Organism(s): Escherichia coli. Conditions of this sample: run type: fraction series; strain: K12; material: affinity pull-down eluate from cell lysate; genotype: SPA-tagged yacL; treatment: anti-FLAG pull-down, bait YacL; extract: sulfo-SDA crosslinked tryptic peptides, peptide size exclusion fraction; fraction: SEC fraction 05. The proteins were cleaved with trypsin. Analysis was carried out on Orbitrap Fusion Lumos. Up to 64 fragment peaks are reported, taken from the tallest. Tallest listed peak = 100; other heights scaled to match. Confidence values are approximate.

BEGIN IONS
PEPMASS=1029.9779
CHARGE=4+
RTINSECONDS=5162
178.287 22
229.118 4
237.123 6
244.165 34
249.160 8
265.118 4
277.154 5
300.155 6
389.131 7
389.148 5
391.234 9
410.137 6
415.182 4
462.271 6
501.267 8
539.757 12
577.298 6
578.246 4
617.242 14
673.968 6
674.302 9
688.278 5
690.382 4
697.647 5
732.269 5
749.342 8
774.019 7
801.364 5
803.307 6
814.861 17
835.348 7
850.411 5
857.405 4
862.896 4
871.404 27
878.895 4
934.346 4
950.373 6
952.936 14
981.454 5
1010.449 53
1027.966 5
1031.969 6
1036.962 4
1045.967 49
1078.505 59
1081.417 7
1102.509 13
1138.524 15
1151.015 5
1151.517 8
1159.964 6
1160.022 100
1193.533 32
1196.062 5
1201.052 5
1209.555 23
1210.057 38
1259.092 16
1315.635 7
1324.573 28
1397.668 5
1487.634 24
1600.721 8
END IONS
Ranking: {"TYLNGDHVTHPDFMLYDALDVVLYMDPMC(+57.02)LDAFPK": "high, 99%"}
Molecular formula: C187H274N42O55S4; Calculated monoisotopic mass: 4115.8818 Da; Precursor mass error: +0.2 ppm; Intensity explained: 86%; Bond coverage: 23 of 34; Protein match: Glutathione S-transferase class-mu 26 kDa isozyme (P08515); Organism: Schistosoma japonicum; Stretches of unproven order: T1-Y2, L3-H10, P11-F13, P34-K35
Explained peaks: internal-LD = 229.12; a2 = 237.12; y2 = 244.17; internal-YL-CO = 249.16; b2 = 265.12; internal-YL = 277.15; internal-DAL = 300.16; internal-PMC(+57.02) = 389.13; internal-C(+57.02)LD = 389.15; y3 = 391.23; internal-YMD = 410.14; internal-DALD = 415.18; y4 = 462.27; y9 2+ = 539.76; y5 = 577.30; internal-PMC(+57.02)LD = 617.24; b17 3+ = 673.97; b17 3+ iso1 = 674.30; internal-PMC(+57.02)LDA = 688.28; y6 = 690.38; b18 3+ = 697.65; b13 2+ = 749.34; b14 2+ = 814.86; y7 = 850.41; b15-NH3 2+ = 862.90; b15 2+ = 871.40; b16 2+ = 952.94; y8 = 981.45; b17 2+ = 1010.45; b18-H2O 2+ = 1036.96; b18 2+ = 1045.97; y9 = 1078.51; b19 2+ = 1102.51; b10 = 1138.52; b20-H2O 2+ = 1151.02; b20-NH3 2+ = 1151.52; b20 2+ = 1160.02; y10 = 1193.53; b21-NH3 2+ = 1201.05; b21 2+ = 1209.56; b21 2+ iso1 = 1210.06; b22 2+ = 1259.09; b23 2+ = 1315.64; y11 = 1324.57; y12 = 1487.63; y13 = 1600.72